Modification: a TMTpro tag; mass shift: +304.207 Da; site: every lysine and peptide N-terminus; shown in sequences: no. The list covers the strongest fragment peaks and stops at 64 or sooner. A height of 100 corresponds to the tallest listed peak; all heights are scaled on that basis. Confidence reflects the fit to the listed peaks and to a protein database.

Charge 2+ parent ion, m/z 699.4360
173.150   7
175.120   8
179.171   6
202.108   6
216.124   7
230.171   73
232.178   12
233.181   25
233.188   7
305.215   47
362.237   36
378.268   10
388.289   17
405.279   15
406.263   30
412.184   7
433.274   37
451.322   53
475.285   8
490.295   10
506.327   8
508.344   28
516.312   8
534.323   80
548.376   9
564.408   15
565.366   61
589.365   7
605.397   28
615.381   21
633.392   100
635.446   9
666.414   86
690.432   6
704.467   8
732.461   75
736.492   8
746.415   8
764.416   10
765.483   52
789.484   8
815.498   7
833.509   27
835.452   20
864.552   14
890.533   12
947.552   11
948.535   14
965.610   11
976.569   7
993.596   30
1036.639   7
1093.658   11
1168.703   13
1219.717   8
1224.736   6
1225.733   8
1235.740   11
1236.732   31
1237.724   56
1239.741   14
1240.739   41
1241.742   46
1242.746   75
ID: GATVVTGGK
ID confidence: very high
Mods: only the fixed ones | Chemical formula: C49[13C]14H110N12[15N]4O18 | Mass error: +2.8 ppm | Bonds covered: 8 of 8 | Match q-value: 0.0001 | Protein: Succinate-semialdehyde dehydrogenase, mitochondrial (Aldh5a1, Q8BWF0) | Taxon: Mus musculus | Precursor neutral mass: 1396.857 Da | Order not fixed by the main ion series: none
Fragment matches: b4 = 633.39, y4 = 666.41, b3 = 534.32, b5 = 732.46, y3 = 565.37, y1 = 451.32, y5 = 765.48, cleaved tag = 305.22, b2 = 433.27, b1 = 362.24, a4 = 605.40, y2 = 508.34, b6 = 833.51, b4-H2O = 615.38, a2 = 405.28, y6 = 864.55, b7 = 890.53, b8 = 947.55, a3 = 506.33, b3-H2O = 516.31, a5 = 704.47, y8 = 1036.64, b6-H2O = 815.50, parent-H2O^2 = 690.43

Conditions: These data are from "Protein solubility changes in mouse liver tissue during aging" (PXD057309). Derived from Mus musculus. Sample details: run type: fraction series; material: liver; fraction: 48. The proteins underwent trypsin digestion. Fragment spectra were generated by HCD and measured on Orbitrap Exploris 480.